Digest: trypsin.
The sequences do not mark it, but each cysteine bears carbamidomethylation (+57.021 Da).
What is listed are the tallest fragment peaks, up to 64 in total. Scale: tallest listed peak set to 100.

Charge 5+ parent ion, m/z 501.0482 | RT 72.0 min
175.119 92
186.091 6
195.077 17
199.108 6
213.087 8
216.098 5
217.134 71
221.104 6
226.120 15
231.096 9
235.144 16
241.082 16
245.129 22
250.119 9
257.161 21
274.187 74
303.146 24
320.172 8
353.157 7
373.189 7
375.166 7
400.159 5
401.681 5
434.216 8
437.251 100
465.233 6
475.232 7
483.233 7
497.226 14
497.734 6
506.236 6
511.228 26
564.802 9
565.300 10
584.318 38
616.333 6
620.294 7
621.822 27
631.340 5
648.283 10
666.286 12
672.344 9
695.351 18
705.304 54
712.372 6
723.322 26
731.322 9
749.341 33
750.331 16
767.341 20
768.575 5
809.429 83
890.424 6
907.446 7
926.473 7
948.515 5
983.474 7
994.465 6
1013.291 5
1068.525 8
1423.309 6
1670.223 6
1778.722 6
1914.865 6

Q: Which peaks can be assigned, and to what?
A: {"y3": 437.251, "y1": 175.119, "y6": 809.429, "y2": 274.187, "int. PF-CO": 217.134, "y4": 584.318, "y9^2": 621.822, "b5-H2O": 511.228, "int. PF": 245.129, "y2-NH3": 257.161, "b7": 767.341, "y5-NH3": 695.351, "b2-H2O": 241.082, "int. PQ": 226.120, "b9-H2O^2": 497.226, "b6-H2O": 648.283, "y8^2 M+1": 565.300, "y8^2": 564.802, "y10^2": 672.344, "a2": 231.096, "int. YR": 320.172, "int. NYR": 434.216, "int. PQF": 373.189, "b7-H2O^2": 375.166, "int. HTPF": 483.233, "y5": 712.372, "b9^2": 506.236, "int. TP": 199.108, "int. TN": 216.098}

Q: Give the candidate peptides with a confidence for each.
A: EEGGRHTPFFTNYRPQFYVR
Certainty: 99%

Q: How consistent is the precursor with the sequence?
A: Theoretical m/z 501.0480; mass error +0.4 ppm.

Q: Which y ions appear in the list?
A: y1, y2, y3, y4, y5, y6, y8, y9 and y10.